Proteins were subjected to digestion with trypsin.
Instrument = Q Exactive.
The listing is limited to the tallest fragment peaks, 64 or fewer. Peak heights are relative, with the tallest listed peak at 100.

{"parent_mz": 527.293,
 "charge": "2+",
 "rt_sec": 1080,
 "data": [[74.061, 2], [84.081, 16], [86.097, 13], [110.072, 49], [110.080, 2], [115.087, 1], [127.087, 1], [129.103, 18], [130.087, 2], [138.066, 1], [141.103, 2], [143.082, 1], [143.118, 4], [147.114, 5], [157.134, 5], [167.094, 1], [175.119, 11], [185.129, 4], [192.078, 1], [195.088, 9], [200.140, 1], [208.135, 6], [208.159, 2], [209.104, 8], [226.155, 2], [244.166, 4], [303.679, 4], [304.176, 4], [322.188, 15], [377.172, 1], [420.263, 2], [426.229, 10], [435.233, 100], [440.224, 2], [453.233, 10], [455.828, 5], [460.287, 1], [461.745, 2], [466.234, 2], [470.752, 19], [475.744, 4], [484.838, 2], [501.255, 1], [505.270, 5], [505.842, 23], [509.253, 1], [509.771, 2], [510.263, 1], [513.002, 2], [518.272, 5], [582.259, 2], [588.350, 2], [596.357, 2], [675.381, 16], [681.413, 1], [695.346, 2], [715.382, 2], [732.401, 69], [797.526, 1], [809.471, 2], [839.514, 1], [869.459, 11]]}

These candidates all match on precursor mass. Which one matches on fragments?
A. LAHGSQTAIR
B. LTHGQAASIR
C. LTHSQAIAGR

Final answer: A, LAHGSQTAIR.

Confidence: near certain, 99%
Fragment annotation:
ion	m/z
y1	175.119
y4	460.287
y5	588.350
y6	675.381
y7	732.401
y8	869.459
y8++	435.233
y9++	470.752
b2	185.129
b3	322.188
b7	695.346
y8-H2O++	426.229
y9-H2O++	461.745
b3-H2O	304.176
a2	157.134
internal HG-CO	167.094
internal HG	195.088
internal AH	209.104
immonium T	74.061
immonium L/I	86.097
immonium H	110.072